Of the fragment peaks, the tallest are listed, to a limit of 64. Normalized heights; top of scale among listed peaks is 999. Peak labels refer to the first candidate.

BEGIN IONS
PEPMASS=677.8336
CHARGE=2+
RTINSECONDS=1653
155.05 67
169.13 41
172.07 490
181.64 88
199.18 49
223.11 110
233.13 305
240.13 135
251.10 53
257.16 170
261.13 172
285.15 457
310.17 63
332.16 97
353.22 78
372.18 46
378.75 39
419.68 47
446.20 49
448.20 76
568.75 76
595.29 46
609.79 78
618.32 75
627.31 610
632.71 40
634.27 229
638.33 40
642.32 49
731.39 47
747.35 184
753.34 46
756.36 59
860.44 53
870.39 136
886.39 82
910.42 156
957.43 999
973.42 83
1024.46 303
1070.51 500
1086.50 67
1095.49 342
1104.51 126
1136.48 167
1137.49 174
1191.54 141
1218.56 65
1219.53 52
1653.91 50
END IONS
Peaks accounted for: 155.05 b2-NH3, 172.07 b2, 257.16 a3, 285.15 b3, 310.17 y2, 627.31 y5, 756.36 y6, 870.39 y7, 957.43 y8, 1070.51 y9
Assignment: GNIISNEPGYYK, probability 0.99
Modifications: none; Chemical formula: C61H91N15O20; Calculated mass: 1353.6565 Da; Mass error: -2.8 ppm; Share of listed intensity explained: 46%; Bonds covered: 7 of 11; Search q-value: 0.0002; Precursor neutral mass: 1353.653 Da; Peptide ends: one end was not made by the enzyme

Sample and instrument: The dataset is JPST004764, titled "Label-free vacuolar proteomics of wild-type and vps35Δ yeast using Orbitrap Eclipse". The sample analysed here came from Saccharomyces cerevisiae. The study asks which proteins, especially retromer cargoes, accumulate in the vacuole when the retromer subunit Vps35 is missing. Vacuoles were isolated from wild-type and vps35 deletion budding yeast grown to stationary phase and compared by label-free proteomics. Conditions of this sample: strain: BY4741; material: isolated vacuoles; genotype: wild type; time: stationary phase. The peptides result from digestion with trypsin. Precursors were fragmented using HCD; instrument: Orbitrap Eclipse.